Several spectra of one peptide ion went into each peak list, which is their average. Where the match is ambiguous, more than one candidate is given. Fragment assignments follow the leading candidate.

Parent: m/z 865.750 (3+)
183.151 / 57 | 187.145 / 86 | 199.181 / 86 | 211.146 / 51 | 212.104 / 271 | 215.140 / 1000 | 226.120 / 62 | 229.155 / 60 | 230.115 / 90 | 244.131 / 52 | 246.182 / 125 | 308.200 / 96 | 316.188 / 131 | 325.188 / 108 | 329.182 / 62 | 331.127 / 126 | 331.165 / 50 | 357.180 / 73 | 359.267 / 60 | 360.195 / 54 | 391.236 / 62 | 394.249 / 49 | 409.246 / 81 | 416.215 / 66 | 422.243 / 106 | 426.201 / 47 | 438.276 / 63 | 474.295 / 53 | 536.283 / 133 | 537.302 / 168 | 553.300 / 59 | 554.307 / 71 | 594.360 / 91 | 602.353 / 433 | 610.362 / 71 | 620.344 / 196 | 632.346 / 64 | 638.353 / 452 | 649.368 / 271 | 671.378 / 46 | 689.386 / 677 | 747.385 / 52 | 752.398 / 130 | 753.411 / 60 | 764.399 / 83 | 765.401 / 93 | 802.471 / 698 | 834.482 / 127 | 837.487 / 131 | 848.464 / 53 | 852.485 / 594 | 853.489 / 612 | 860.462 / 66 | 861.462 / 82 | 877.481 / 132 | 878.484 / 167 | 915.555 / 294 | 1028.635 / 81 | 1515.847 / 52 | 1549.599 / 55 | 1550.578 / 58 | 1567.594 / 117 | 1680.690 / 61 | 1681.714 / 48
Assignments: 246.18 -> y2, 359.27 -> y3, 474.30 -> y4, 602.35 -> y6, 689.39 -> y7, 802.47 -> y8, 915.56 -> y9, 1028.64 -> y10, 1680.69 -> b15, 229.16 -> y2-NH3, 671.38 -> y7-H2O, 1549.60 -> b14-H2O, 1550.58 -> b14-NH3, 329.18 -> int LSGA, 331.13 -> int SGAD, 357.18 -> int GADI, 1681.71 -> b15 isotope
What it could be: {"IC(cam)AGN(deam)VVTGEM(ox)C(cam)EELILSGADIVK": 0.90}
Modified residues: carbamidomethylation on C2, deamidation on N5, oxidation on M11 and carbamidomethylation on C12 | Theoretical neutral mass: 2594.2278 Da | Matched intensity: 31% | Cleavages seen: 8 of 23 | Taxon: Escherichia coli | Residues the ladder does not order: I1-E14, G19-A20, V23-K24

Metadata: Organism: Escherichia coli. Ions fragmented via HCD.